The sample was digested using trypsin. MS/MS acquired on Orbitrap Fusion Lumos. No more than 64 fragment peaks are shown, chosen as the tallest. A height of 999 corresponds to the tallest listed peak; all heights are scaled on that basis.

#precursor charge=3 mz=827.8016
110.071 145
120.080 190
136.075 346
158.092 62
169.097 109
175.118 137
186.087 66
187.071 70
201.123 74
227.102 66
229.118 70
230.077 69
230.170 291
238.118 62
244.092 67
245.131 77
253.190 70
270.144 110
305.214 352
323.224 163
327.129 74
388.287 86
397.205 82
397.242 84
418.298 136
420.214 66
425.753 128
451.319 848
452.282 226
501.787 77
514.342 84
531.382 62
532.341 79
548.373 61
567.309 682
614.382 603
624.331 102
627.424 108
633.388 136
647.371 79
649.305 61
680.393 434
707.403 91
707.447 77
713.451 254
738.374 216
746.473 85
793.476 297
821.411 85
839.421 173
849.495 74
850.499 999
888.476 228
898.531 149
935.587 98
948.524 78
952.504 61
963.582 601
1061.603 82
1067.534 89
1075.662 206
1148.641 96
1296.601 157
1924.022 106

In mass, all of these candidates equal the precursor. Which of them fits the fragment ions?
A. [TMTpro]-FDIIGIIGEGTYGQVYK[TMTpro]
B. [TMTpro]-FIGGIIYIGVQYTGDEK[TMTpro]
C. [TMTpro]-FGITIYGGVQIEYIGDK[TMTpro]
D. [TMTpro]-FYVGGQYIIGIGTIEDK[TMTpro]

A; [TMTpro]-FDIIGIIGEGTYGQVYK[TMTpro]. Matched b and y ions: 11 for A, 2 for B, 2 for C and 2 for D.

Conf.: firm
Peak labels: Imm-F (120.080), Imm-Y (136.075), int. GQ-CO (158.092), int. GQ (186.087), int. GE (187.071), int. DI-CO (201.123), int. DI (229.118), int. GEG (244.092), tag ion (305.214), y1 (451.319), b1 (452.282), b2 (567.309), y2 (614.382), b3 (680.393), y3 (713.451), b4 (793.476), b5 (850.499), y5 (898.531), a6 (935.587), b6 (963.582), y6 (1061.603)